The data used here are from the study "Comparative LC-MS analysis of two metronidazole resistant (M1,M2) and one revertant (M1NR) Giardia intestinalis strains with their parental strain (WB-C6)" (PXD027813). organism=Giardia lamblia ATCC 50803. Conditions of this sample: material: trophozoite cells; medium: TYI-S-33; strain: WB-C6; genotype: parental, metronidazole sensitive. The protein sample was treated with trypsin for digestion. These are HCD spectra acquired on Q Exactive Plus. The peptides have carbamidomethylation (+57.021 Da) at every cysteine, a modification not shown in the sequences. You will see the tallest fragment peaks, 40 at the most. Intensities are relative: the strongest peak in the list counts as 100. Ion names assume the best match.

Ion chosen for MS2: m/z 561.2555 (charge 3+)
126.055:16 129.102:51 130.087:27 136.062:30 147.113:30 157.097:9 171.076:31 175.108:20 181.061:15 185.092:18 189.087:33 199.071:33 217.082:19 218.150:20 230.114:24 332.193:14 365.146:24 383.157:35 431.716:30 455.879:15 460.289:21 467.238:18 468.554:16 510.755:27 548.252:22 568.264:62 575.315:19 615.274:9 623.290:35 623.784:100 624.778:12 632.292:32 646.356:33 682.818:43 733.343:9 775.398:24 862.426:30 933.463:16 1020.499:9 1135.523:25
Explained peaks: 129.102 [y1-H2O]; 130.087 [y1-NH3]; 147.113 [y1]; 189.087 [a2]; 199.071 [b2-H2O]; 217.082 [b2]; 218.150 [y2]; 230.114 [int(TQ)]; 332.193 [y3]; 431.716 [y8^2]; 460.289 [y4]; 467.238 [y9^2]; 510.755 [y10^2]; 568.264 [y11^2]; 575.315 [y5]; 623.290 [y12-H2O^2]; 623.784 [y12-NH3^2]; 632.292 [y12^2]; 646.356 [y6]; 682.818 [y13^2]; 733.343 [y14^2]; 775.398 [y7]; 862.426 [y8]; 933.463 [y9]; 1020.499 [y10]; 1135.523 [y11]
Rank 1: ESTTQDSASEADKNAK
Estimated confidence: 0.99
PTMs: none
Calculated mass: 1680.7439 Da
Precursor mass error: +0.5 ppm
Bonds covered: 14 of 15
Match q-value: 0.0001